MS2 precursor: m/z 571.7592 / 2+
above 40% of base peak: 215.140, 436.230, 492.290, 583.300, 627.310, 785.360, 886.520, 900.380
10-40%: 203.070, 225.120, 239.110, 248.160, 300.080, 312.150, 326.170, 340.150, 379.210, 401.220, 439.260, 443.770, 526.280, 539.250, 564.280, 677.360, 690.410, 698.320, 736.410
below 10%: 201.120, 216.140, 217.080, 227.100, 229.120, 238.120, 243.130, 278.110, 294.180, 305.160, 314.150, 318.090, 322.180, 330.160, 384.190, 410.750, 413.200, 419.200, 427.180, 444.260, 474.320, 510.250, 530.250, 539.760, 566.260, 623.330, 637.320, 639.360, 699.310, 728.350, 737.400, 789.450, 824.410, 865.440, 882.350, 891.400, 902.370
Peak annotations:
ion	m/z
y3+	379.210
y4+	436.230
y5+	583.300
y6+	698.320
y7+	785.360
y8+	900.380
b2+	243.130
y2-NH3+	305.160
y4-NH3+	419.200
b2-H2O+	225.120
b3-H2O+	340.150
b4-H2O+	427.180
a2+	215.140
a3+	330.160
int ID	229.120
Leading candidate: EIDSDFGGFR
Chance of being right: 99%
Alternative assignments: none
Intensity explained: 48%
Bonds covered: 6 of 9
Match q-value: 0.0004

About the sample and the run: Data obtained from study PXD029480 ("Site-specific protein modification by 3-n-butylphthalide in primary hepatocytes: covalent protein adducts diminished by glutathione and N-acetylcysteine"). Sample: Rattus norvegicus. Digestion was done with trypsin. Tandem mass spectra were obtained on Q Exactive HF-X.